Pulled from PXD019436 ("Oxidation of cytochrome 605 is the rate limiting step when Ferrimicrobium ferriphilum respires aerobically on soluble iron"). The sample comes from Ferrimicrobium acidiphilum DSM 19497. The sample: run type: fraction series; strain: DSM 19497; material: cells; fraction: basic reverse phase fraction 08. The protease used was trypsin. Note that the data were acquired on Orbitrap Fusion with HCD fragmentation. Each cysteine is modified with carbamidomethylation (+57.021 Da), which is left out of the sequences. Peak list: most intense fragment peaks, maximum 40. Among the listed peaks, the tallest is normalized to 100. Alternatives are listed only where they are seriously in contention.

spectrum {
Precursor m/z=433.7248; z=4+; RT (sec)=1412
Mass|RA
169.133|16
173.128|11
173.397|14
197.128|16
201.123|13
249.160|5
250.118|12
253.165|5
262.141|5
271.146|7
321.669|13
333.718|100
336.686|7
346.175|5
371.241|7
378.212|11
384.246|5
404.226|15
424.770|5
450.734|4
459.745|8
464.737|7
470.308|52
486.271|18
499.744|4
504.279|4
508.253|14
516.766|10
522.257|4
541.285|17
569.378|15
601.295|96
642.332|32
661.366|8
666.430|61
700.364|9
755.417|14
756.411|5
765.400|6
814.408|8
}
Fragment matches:
mz,ion
404.226,y3 +TQR
541.285,y4 +H
271.146,y4(2+)
642.332,y5 +T
321.669,y5(2+)
755.417,y6 +L
378.212,y6(2+)
459.745,y7(2+) +Y
516.766,y8(2+) +N
371.241,b3 +LRT
486.271,b4 +D
601.295,b5 +D
700.364,b6 +V
814.408,b7 +N
262.141,y4-18(2+)
450.734,y7-18(2+)
508.253,y8-17(2+)
253.165,b2-17
Rank 1: LRTDDVNYLTHTQR (99%)
Mods: none; Theoretical neutral mass: 1730.8700 Da; Cleavages seen: 9 of 13; Observed mass: 1730.870 Da; Residues the ladder does not order: L1-T3, T12-R14